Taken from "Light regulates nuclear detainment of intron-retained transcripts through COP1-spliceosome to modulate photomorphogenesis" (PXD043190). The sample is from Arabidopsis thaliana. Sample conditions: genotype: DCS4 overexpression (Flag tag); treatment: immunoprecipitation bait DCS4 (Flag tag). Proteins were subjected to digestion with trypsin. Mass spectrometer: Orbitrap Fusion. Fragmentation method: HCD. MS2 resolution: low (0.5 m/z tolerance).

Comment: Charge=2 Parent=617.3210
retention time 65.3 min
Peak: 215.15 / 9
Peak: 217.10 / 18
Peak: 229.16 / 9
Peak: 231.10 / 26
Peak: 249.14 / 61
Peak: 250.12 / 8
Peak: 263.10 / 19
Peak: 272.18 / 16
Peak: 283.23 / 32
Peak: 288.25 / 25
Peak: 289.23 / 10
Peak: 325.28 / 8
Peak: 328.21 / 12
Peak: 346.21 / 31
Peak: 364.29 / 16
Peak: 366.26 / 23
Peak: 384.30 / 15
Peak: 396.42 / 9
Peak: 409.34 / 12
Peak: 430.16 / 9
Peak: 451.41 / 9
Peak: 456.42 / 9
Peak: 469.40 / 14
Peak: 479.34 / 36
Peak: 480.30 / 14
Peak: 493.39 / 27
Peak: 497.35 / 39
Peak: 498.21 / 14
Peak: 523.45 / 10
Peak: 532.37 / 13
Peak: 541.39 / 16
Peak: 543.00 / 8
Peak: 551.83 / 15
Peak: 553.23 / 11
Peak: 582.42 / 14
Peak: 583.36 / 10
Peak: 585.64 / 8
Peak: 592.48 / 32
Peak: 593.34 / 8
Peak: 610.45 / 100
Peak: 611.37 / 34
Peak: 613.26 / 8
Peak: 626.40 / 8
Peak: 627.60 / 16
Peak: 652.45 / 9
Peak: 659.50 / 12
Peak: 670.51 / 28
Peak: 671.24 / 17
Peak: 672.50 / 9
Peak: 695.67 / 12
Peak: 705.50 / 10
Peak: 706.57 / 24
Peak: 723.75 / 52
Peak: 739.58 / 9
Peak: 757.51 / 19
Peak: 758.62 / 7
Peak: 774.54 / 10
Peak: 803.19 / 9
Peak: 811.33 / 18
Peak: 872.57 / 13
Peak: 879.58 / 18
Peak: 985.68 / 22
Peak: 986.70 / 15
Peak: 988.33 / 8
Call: IPGGATLIFDTE (confidence 99%)
Molecular formula: C56H88N12O19
Theoretical neutral mass: 1232.6289 Da
Explained intensity: 39%
Neutral mass: 1232.627 Da
Peptide ends: one end was not made by the enzyme
Order not fixed by the main ion series: I1-G4, I8-F9, T11-E12
Marked peaks:
y2+ 249.14
b4+ 325.28
y3-H2O+ 346.21
y3+ 364.29
b5+ 396.42
b6-H2O+ 479.34
b6-H2O+ 13C 480.30
b6+ 497.35
b6+ 13C 498.21
b7-H2O+ 592.48
b7-H2O+ 13C 593.34
b7+ 610.45
b7+ 13C 611.37
b8-H2O+ 705.50
b10+ 985.68
b10+ 13C 986.70